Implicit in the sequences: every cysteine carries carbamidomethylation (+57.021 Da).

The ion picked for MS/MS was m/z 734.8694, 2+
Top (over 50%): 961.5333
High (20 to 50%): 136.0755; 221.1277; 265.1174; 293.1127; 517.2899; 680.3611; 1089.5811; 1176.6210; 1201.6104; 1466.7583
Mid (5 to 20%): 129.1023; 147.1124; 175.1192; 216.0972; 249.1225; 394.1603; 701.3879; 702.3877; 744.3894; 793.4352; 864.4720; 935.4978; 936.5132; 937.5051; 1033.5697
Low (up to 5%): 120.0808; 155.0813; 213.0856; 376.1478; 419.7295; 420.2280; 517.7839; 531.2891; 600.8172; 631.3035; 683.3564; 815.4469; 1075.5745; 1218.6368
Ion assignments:
ion	m/z
y1-H2O	129.10
imm(Y)	136.08
y1	147.11
int(TN)	216.10
a2	265.12
b2	293.11
b3-H2O	376.15
b3	394.16
int(PALYGE)	631.30
y6	680.36
y7	793.44
y8	864.47
y9	961.53
y10	1075.57
y11	1176.62
Leading candidate: YETNPALYGELAK, secure
Monoisotopic mass: 1467.7246 Da
Precursor error: -0.2 ppm
Cleavages seen: 7 of 12
Measured neutral mass: 1467.724 Da

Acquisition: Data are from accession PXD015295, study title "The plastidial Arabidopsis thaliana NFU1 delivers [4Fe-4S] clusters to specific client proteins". In terms of species, the sample is from Arabidopsis thaliana. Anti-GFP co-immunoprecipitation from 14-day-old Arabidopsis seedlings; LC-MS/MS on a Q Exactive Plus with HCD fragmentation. Peptides were produced with trypsin as the protease. These are deconvoluted peaks, so an ion of higher charge, the precursor included, can appear at its 1+ m/z.